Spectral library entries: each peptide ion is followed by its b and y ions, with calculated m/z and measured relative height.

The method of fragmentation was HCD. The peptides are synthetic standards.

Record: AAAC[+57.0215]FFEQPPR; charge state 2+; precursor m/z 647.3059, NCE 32
(143.081, 36) [b2]
(175.119, 12) [y1]
(214.119, 18) [b3]
(272.172, 9) [y2]
(313.666, 1) [y5^2+]
(369.224, 100) [y3]
(374.149, 10) [b4]
(387.201, 1) [y6^2+]
(460.735, 1) [y7^2+]
(497.283, 38) [y4]
(521.218, 4) [b5]
(540.750, 7) [y8^2+]
(576.269, 1) [y9^2+]
(611.787, 1) [y10^2+]
(626.326, 43) [y5]
(668.286, 2) [b6]
(773.394, 81) [y6]
(797.329, 1) [b7]
(920.462, 76) [y7]
(925.387, 1) [b8]
(1080.493, 25) [y8]
(1151.530, 13) [y9]
(1222.567, 1) [y10]

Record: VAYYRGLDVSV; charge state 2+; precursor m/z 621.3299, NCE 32
(118.086, 13) [y1]
(171.113, 14) [b2]
(205.118, 42) [y2]
(304.187, 1) [y3]
(334.176, 2) [b3]
(454.745, 1) [y8^2+]
(469.740, 4) [b8^2+]
(519.274, 1) [b9^2+]
(562.790, 1) [b10^2+]
(653.341, 4) [b5]
(710.362, 1) [b6]
(745.420, 3) [y7]
(823.446, 6) [b7]
(908.484, 11) [y8]
(938.473, 100) [b8]
(1037.542, 26) [b9]
(1071.547, 28) [y9]
(1124.573, 11) [b10]
(1142.584, 12) [y10]

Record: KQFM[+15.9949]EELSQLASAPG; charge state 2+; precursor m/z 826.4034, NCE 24
(173.092, 100) [y2]
(244.129, 11) [y3]
(331.161, 2) [y4]
(402.198, 2) [y5]
(461.721, 2) [b7^2+]
(505.237, 2) [b8^2+]
(515.282, 1) [y6]
(551.265, 2) [b4]
(569.266, 15) [b9^2+]
(625.808, 24) [b10^2+]
(643.341, 1) [y7]
(661.326, 17) [b11^2+]
(680.307, 2) [b5]
(704.842, 10) [b12^2+]
(740.361, 7) [b13^2+]
(788.887, 1) [b14^2+]
(809.350, 3) [b6]
(922.434, 8) [b7]
(1009.466, 4) [b8]
(1137.525, 13) [b9]
(1250.609, 6) [b10]
(1321.646, 10) [b11]
(1408.678, 6) [b12]
(1479.715, 40) [b13]

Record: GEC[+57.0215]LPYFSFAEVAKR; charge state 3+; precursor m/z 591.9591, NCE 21
(175.119, 1) [y1]
(187.071, 13) [b2]
(347.102, 23) [b3]
(374.251, 1) [y3]
(410.737, 1) [y7^2+]
(454.253, 1) [y8^2+]
(460.186, 7) [b4]
(473.319, 1) [y4]
(527.788, 1) [y9^2+]
(557.239, 1) [b5]
(602.362, 1) [y5]
(609.319, 2) [y10^2+]
(657.846, 100) [y11^2+]
(673.399, 1) [y6]
(714.388, 27) [y12^2+]
(720.302, 1) [b6]
(794.403, 39) [y13^2+]
(820.468, 1) [y7]
(907.500, 1) [y8]
(1054.568, 1) [y9]
(1314.684, 1) [y11]

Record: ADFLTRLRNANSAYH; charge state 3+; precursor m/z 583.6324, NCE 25
(156.077, 100) [y1]
(187.071, 2) [b2]
(319.140, 10) [y2]
(334.140, 3) [b3]
(390.177, 1) [y3]
(447.224, 1) [b4]
(466.720, 1) [y8^2+]
(477.209, 1) [y4]
(487.283, 3) [b8^2+]
(523.262, 1) [y9^2+]
(544.304, 1) [b9^2+]
(548.271, 1) [b5]
(579.823, 1) [b10^2+]
(591.252, 1) [y5]
(636.844, 1) [b11^2+]
(651.837, 1) [y11^2+]
(662.289, 1) [y6]
(680.360, 2) [b12^2+]
(704.373, 5) [b6]
(708.379, 1) [y12^2+]
(715.879, 16) [b13^2+]
(776.332, 1) [y7]
(781.913, 1) [y13^2+]
(797.410, 84) [b14^2+]
(839.426, 1) [y14^2+]

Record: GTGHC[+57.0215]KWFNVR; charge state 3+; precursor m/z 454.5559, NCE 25
(159.076, 13) [b2]
(175.119, 6) [y1]
(268.153, 2) [y4^2+]
(274.187, 5) [y2]
(321.145, 6) [b6^2+]
(353.157, 5) [b4]
(361.193, 9) [y5^2+]
(388.230, 41) [y3]
(414.185, 27) [b7^2+]
(425.240, 6) [y6^2+]
(487.719, 10) [b8^2+]
(505.255, 36) [y7^2+]
(513.187, 8) [b5]
(535.299, 75) [y4]
(544.740, 1) [b9^2+]
(573.785, 21) [y8^2+]
(594.274, 5) [b10^2+]
(602.296, 100) [y9^2+]
(641.282, 19) [b6]
(652.819, 2) [y10^2+]
(721.378, 30) [y5]
(827.362, 2) [b7]
(849.473, 5) [y6]
(1009.504, 8) [y7]

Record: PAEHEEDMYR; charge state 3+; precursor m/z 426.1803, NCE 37
(169.097, 29) [b2]
(175.119, 100) [y1]
(218.103, 16) [b4^2+]
(235.115, 20) [y3^2+]
(282.624, 9) [b5^2+]
(298.140, 17) [b3]
(338.182, 34) [y2]
(404.659, 7) [b7^2+]
(435.199, 32) [b4]
(469.223, 90) [y3]
(490.201, 60) [y7^2+]
(584.250, 52) [y4]
(713.292, 75) [y5]
(842.335, 91) [y6]
(979.394, 15) [y7]